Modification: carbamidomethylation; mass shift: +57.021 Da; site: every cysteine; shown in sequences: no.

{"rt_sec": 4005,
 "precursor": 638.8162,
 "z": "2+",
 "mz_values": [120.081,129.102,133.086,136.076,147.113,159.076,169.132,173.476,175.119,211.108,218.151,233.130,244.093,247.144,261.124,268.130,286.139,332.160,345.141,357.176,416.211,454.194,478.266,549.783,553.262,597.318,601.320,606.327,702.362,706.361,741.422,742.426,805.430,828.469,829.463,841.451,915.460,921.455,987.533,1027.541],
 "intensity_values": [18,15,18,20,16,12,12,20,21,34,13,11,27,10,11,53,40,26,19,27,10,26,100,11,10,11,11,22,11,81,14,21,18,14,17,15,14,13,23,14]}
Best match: [Formyl]-VTGADVPMPYAK
ID confidence: 0.90
PTMs: formylation on the N-terminus | Formula: C57H89N13O18S | Monoisotopic mass: 1275.6169 Da | Precursor mass error: +0.7 ppm | Explained intensity: 64% | Bond coverage: 7 of 11 | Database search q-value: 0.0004 | Precursor neutral mass: 1275.618 Da | Residues the ladder does not order: V1-G3, P7-M8, P9-Y10
Fragment annotation: {"478.266": "y4", "706.361": "y6", "268.130": "b3-H2O", "286.139": "b3", "211.108": "b2-H2O", "244.093": "int(GAD)", "357.176": "b4", "454.194": "b5-H2O", "332.160": "int(PYA)", "136.076": "Imm-Y", "345.141": "int(TGAD)", "805.430": "y7", "147.113": "y1", "129.102": "y1-H2O", "218.151": "y2", "159.076": "int(TG)", "233.130": "int(PY-CO)", "261.124": "int(PY)", "553.262": "b6-H2O"}

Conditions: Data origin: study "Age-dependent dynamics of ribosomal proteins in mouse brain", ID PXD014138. This sample is of Mus musculus origin. The sample: strain: CD-1 IGS. Digestion was done with trypsin. The spectra were recorded on Orbitrap Fusion.